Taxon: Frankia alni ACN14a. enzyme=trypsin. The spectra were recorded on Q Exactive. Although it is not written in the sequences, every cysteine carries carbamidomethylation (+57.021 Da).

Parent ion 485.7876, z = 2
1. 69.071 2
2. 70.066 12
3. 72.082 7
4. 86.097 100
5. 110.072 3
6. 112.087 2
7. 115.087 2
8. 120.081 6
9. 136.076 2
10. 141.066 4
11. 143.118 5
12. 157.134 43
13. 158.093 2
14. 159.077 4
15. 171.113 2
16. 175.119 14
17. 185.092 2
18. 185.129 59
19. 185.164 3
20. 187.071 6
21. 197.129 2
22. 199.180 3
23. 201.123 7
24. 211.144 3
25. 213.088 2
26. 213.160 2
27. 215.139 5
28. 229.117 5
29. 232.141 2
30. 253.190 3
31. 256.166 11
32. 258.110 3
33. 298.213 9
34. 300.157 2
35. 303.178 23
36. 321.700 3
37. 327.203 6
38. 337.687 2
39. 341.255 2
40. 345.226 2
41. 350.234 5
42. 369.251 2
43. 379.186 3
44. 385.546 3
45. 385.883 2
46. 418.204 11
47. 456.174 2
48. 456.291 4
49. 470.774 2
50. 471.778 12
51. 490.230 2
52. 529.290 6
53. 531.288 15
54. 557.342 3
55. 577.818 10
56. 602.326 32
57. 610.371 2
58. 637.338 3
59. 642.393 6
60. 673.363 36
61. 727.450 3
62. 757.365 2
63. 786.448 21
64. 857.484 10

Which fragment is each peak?
* 86.097 = imm. L/I
* 112.087 = imm. R-NH3
* 157.134 = a2
* 158.093 = y1-NH3
* 159.077 = int DA-CO
* 175.119 = y1
* 185.129 = b2
* 187.071 = int DA
* 201.123 = int LD-CO
* 229.117 = int LD
* 232.141 = y2
* 256.166 = int ALA
* 298.213 = b3
* 300.157 = int ALD
* 303.178 = y3
* 327.203 = int ALAA
* 341.255 = a4
* 369.251 = b4
* 418.204 = y4
* 531.288 = y5
* 602.326 = y6
* 673.363 = y7
* 786.448 = y8
* 857.484 = y9

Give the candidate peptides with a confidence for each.
IALAALDAGR (99%)

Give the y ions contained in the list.
y1, y2, y3, y4, y5, y6, y7, y8 and y9.

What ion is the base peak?
The m/z 86.097 peak is imm. L/I, meaning the immonium ion of leucine or isoleucine.